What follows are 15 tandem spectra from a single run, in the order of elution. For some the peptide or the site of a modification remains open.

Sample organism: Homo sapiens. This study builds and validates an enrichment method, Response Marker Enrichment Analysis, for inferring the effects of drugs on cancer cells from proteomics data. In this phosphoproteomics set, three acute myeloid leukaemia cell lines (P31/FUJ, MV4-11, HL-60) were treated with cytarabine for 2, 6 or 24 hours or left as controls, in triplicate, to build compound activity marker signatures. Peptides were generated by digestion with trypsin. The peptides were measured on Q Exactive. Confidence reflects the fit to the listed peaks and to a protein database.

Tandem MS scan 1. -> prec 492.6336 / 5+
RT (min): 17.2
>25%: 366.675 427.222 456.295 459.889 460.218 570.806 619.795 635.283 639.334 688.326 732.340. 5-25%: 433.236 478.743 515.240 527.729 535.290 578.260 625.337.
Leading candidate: RHSAS(+79.97)NLHALAHPAPSPGSC(+57.02)SPK
ID confidence: 45%
Could also be: RHS(+79.97)ASNLHALAHPAPSPGSC(+57.02)SPK (prob. 40%)
The fragments leave the site open.
Fragment annotation for the first candidate: 366.675 (y7++); 478.743 (b9-H3PO4++); 515.240 (b14+++); 527.729 (b9++); 535.290 (b10-H3PO4++); 570.806 (b11-H3PO4++); 578.260 (y5); 619.795 (b11++); 635.283 (y6); 639.334 (b12-H3PO4++); 688.326 (b12++); 732.340 (y7)

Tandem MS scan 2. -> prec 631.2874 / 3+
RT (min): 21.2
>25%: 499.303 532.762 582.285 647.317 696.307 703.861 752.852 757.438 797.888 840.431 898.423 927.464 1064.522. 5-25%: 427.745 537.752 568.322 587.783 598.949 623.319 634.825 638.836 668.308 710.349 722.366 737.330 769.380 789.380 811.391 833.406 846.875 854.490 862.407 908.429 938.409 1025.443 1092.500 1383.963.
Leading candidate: AGAGMITQHSSNAS(+79.97)PINR
ID confidence: 99%
Formula: C73H123N26O29PS; Precursor error: -0.2 ppm
Fragment annotation: 499.303 (y4); 532.762 (y10-H3PO4++); 568.322 (y5-H3PO4); 647.317 (y12-H3PO4++); 696.307 (y12++); 703.861 (y13-H3PO4++); 737.330 (y6); 752.852 (y13++); 769.380 (y14-H3PO4++); 797.888 (y15-H3PO4++); 833.406 (y16-H3PO4++); 840.431 (y8-H3PO4); 846.875 (y15++); 927.464 (y9-H3PO4); 938.409 (y8); 1025.443 (y9); 1064.522 (y10-H3PO4)

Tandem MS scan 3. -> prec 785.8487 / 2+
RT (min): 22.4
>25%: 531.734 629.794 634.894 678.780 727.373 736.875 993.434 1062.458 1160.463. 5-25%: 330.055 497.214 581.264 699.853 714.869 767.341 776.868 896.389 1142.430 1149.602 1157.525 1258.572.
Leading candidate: LTPVS(+79.97)PESSSTEEK
ID confidence: 90%
Formula: C62H104N15O30P; Precursor error: +1.1 ppm
Fragment annotation: 531.734 (y10-H3PO4++); 581.264 (y11-H3PO4++); 629.794 (y12-H3PO4++); 678.780 (y12++); 767.341 (y7); 896.389 (y8); 993.434 (y9); 1062.458 (y10-H3PO4); 1142.430 (y10-H2O); 1258.572 (y12-H3PO4)

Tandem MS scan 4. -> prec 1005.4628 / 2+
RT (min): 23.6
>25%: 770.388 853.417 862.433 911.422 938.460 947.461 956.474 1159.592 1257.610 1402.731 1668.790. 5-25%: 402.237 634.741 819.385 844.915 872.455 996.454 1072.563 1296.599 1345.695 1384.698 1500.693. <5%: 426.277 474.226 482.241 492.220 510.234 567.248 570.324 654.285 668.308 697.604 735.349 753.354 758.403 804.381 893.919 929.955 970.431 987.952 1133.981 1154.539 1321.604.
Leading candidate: STPSHGSVSSLNSTGSLS(+79.97)PK
ID confidence: 85%
Could also be: STPSHGSVSSLNSTGS(+79.97)LSPK (prob. 10%)
The fragments leave the site open.
Formula: C79H133N24O35P; Precursor error: +0.4 ppm
Fragment annotation for the first candidate: 426.277 (y4-H3PO4); 492.220 (b5-H2O); 510.234 (b5); 567.248 (b6); 570.324 (y6-H3PO4); 654.285 (b7); 668.308 (y6); 735.349 (b8-H2O); 753.354 (b8); 758.403 (y8-H3PO4); 770.388 (y16-H3PO4++); 819.385 (y16++); 862.433 (y18-H3PO4++); 872.455 (y9-H3PO4); 911.422 (y18++); 956.474 (precursor-H3PO4++); 970.431 (y9); 996.454 (precursor-H2O++); 1072.563 (y11-H3PO4); 1154.539 (b12); 1159.592 (y12-H3PO4); 1345.695 (y14-H3PO4); 1402.731 (y15-H3PO4); 1500.693 (y15); 1668.790 (b18-H3PO4)

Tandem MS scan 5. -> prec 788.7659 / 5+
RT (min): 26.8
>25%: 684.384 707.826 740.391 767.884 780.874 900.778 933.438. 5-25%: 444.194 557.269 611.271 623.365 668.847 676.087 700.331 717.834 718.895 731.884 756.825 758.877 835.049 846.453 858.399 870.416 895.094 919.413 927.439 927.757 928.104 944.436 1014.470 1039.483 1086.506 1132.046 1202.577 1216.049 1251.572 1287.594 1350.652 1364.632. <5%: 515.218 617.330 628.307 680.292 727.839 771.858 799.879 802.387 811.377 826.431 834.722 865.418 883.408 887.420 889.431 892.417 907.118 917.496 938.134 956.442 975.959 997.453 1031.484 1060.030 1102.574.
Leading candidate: NNSQIASGQNQPQAAAGSHQLSMGQPHNAAGPS(+79.97)PHTLR
ID confidence: 90%
Formula: C158H252N57O58PS; Precursor error: -1.2 ppm
Fragment annotation: 557.269 (b5); 611.271 (b6-NH3); 623.365 (y5); 628.307 (b6); 668.847 (y13-H3PO4++); 717.834 (y13++); 834.722 (y24+++); 835.049 (y24+++ M+1); 846.453 (y8-H3PO4); 858.399 (y25+++); 870.416 (y17-H3PO4++); 883.408 (b9-NH3); 887.420 (y7); 917.496 (y9-H3PO4); 919.413 (y17++); 933.438 (y27+++); 944.436 (y8); 975.959 (y18++); 997.453 (y9-H2O); 1014.470 (b10); 1031.484 (y19-NH3++); 1086.506 (y10); 1102.574 (y11-H3PO4); 1202.577 (y24-H3PO4++); 1216.049 (y23++); 1251.572 (y24++); 1350.652 (y27-H3PO4++)

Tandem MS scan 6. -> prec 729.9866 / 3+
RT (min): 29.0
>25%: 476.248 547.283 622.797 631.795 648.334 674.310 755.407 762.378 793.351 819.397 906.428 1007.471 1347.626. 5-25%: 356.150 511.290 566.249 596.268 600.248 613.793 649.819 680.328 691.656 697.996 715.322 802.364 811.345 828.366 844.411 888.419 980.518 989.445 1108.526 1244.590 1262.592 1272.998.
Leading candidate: S(+79.97)TGQLNMNPGTTSGNTATAER
ID confidence: 50%
Could also be: ST(+79.97)GQLNMNPGTTSGNTATAER (prob. 40%)
The fragments leave the site open.
Fragment annotation for the first candidate: 356.150 (b4-H3PO4); 476.248 (y4); 547.283 (y5); 622.797 (y13-H2O++); 631.795 (y13++); 648.334 (y6); 762.378 (y7); 802.364 (y8-NH3); 819.397 (y8); 828.366 (b8-H3PO4); 888.419 (y9-H2O); 906.428 (y9); 1007.471 (y10); 1108.526 (y11); 1244.590 (y13-H2O); 1262.592 (y13)

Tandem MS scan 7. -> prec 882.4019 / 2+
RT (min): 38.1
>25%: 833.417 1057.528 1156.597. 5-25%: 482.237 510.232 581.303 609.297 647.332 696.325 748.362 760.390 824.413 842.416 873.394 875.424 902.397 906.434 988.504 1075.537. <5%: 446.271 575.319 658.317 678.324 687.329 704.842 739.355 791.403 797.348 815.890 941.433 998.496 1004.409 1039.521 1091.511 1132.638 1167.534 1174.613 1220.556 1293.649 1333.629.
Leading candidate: GLSDHVS(+79.97)LDGQELGTR
ID confidence: 99%
Formula: C69H115N22O30P; Precursor error: +0.3 ppm
Fragment annotation: 446.271 (y4); 482.237 (b10-H3PO4++); 510.232 (b5); 575.319 (y5); 581.303 (a6); 609.297 (b6); 647.332 (y12-H3PO4++); 678.324 (b7-H3PO4); 696.325 (y12++); 704.842 (y13-H3PO4++); 748.362 (y14-H3PO4++); 760.390 (y7); 791.403 (b8-H3PO4); 797.348 (y14++); 833.417 (precursor-H3PO4++); 873.394 (precursor-H2O++); 875.424 (y8); 906.434 (b9-H3PO4); 988.504 (y9); 1004.409 (b9); 1057.528 (y10-H3PO4); 1091.511 (b11-H3PO4); 1156.597 (y11-H3PO4); 1220.556 (b12-H3PO4); 1293.649 (y12-H3PO4); 1333.629 (b13-H3PO4)

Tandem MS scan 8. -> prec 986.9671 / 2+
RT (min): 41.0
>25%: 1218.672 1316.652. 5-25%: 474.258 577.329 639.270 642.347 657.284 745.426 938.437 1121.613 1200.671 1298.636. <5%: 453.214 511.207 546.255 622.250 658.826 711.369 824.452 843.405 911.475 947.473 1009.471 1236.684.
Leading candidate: ADSGPTQPPLSLS(+79.97)PAPETK
ID confidence: 85%
Formula: C82H134N21O33P; Precursor error: +0.3 ppm
Fragment annotation: 474.258 (y4); 639.270 (b7-H2O); 642.347 (y6); 657.284 (b7); 658.826 (y12++); 711.369 (y7-H3PO4); 824.452 (y8-H3PO4); 911.475 (y9-H3PO4); 1009.471 (y9); 1121.613 (y11-H3PO4); 1218.672 (y12-H3PO4); 1298.636 (y12-H2O); 1316.652 (y12)

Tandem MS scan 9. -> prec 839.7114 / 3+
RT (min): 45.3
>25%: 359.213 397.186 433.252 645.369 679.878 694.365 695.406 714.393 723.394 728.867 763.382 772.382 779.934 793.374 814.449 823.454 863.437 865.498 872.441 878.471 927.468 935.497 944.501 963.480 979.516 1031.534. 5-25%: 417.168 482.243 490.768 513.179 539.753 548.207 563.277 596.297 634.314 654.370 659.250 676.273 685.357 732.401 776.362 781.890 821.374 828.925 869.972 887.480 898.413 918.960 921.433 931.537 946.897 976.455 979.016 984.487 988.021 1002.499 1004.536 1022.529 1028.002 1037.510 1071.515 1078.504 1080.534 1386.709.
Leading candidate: AGMSSNQSISS(+79.97)PVLDAVPRT(+79.97)PSR
ID confidence: 70%
Could also be: AGMSSNQSISS(+79.97)PVLDAVPRTPS(+79.97)R (prob. 30%)
The fragments leave the site open.
Fragment annotation for the first candidate: 397.186 (y6++); 433.252 (y8-H3PO4++); 482.243 (y8++); 490.768 (y9-H3PO4++); 539.753 (y9++); 548.207 (b6); 596.297 (y10++); 645.369 (y12-H3PO4++); 659.250 (b7-NH3); 676.273 (b7); 685.357 (y12-H2O++); 694.365 (y12++); 728.867 (y13-H3PO4++); 772.382 (y14-H3PO4++); 793.374 (y6); 821.374 (y14++); 828.925 (y15-H3PO4++); 865.498 (y8-H3PO4); 872.441 (y16-H3PO4++); 921.433 (y16++); 963.480 (y8); 976.455 (y17-H2O++); 1078.504 (y9); 1080.534 (y20-H3PO4++)

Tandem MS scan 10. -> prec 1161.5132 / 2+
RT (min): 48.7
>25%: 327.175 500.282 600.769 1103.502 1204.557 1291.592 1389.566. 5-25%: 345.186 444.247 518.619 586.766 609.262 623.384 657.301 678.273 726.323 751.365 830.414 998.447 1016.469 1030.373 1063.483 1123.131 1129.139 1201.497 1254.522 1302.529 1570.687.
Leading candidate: SASVVSSDSISTSADNFS(+79.97)PDLR
ID confidence: 90%
Formula: C92H149N26O42P; Precursor error: +2.5 ppm
Fragment annotation: 444.247 (b5); 500.282 (y4); 830.414 (y7-H3PO4); 1016.469 (y9-H3PO4); 1103.502 (b12-H2O); 1201.497 (y10); 1204.557 (y11-H3PO4); 1291.592 (y12-H3PO4); 1302.529 (y11); 1389.566 (y12)

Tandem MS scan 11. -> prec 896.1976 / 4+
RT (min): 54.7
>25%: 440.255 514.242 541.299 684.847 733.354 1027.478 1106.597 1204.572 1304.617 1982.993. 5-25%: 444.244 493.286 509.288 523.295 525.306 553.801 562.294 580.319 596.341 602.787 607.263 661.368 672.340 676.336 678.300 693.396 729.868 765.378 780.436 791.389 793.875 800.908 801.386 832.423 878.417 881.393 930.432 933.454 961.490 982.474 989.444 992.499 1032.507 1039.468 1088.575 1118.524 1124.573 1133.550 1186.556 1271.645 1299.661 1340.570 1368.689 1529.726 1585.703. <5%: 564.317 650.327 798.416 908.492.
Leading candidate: VSGEEELHTGPPAPQGPLSVPQGLPTQSLAS(+79.97)PPAR
ID confidence: 90%
Formula: C153H246N43O54P; Precursor error: +1.4 ppm
Fragment annotation: 440.255 (y4); 509.288 (y5-H3PO4); 553.801 (y11-H3PO4++); 580.319 (y6-H3PO4); 602.787 (y11++); 607.263 (y5); 650.327 (y12-H2O++); 678.300 (y6); 693.396 (y7-H3PO4); 765.378 (b15++); 780.436 (y8-H3PO4); 791.389 (y7); 793.875 (b16++); 878.417 (y8); 881.393 (b8); 908.492 (y9-H3PO4); 933.454 (b19-H2O++); 989.444 (y9-NH3); 1039.468 (b10); 1106.597 (y11-H3PO4); 1118.524 (b11-H2O); 1186.556 (y11-H2O); 1204.572 (y11); 1299.661 (y12-H2O); 1304.617 (b13); 1529.726 (b15); 1982.993 (b20)

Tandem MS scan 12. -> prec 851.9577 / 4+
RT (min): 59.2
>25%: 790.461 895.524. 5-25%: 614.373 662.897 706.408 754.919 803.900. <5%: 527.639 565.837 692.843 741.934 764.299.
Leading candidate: ILEGPQQSLSGS(+79.97)PLQPIPASPPPQIPPGLRPR
ID confidence: 40%
Could also be: ILEGPQQS(+79.97)LSGSPLQPIPASPPPQIPPGLRPR (prob. 10%); ILEGPQQSLS(+79.97)GSPLQPIPASPPPQIPPGLRPR (prob. 10%)
The fragments leave the site open.
Fragment annotation for the first candidate: 565.837 (y10++); 614.373 (y11++); 662.897 (y12++); 706.408 (y13++); 741.934 (y14++); 790.461 (y15++); 895.524 (y17++)

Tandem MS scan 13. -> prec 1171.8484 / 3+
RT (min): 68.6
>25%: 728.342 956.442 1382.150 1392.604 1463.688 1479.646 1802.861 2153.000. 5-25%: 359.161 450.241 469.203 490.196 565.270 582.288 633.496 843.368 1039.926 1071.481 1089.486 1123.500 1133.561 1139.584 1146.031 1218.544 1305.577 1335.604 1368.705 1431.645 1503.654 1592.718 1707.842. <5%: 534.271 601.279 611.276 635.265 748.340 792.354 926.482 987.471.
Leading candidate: SAAEMYGSVTEHPS(+79.97)PSPLLSSSFDLDYDFQR
ID confidence: 50%
Could also be: SAAEMYGSVTEHPSPS(+79.97)PLLSSSFDLDYDFQR (prob. 45%)
The fragments leave the site open.
Fragment annotation for the first candidate: 359.161 (b4); 450.241 (y3); 490.196 (b5); 565.270 (y4); 728.342 (y5); 843.368 (y6); 956.442 (y7); 1071.481 (y8); 1218.544 (y9); 1305.577 (y10); 1382.150 (y25-H3PO4++); 1392.604 (y11); 1463.688 (y26-H3PO4++); 1479.646 (y12); 1503.654 (y26-H2O++); 1592.718 (y13); 1802.861 (y15); 2153.000 (y19-H3PO4)

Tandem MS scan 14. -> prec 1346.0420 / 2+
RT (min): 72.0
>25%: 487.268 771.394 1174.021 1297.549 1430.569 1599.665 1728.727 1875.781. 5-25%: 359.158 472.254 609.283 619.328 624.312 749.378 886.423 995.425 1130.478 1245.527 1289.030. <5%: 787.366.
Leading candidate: DMPGGFLFEGLS(+79.97)DDEDDFHPNTR
ID confidence: 90%
Formula: C113H160N29O44PS; Precursor error: +2.3 ppm
Fragment annotation: 487.268 (y4); 619.328 (internal PGGFLF); 624.312 (y5); 771.394 (y6); 886.423 (y7); 1130.478 (y9); 1174.021 (y21-H3PO4++); 1245.527 (y10); 1599.665 (y14-H3PO4); 1728.727 (y15-H3PO4); 1875.781 (y16-H3PO4)

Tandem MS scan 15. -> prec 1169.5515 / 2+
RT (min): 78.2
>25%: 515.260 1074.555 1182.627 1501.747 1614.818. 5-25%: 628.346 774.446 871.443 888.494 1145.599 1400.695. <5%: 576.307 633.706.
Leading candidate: GDLS(+79.97)PSSLTSMPTLGWLPENR
ID confidence: 80%
Could also be: GDLSPS(+79.97)SLTSMPTLGWLPENR (prob. 5%)
The fragments leave the site open.
Fragment annotation for the first candidate: 515.260 (y4); 628.346 (y5); 871.443 (y7); 1182.627 (y10); 1400.695 (y12); 1501.747 (y13); 1614.818 (y14)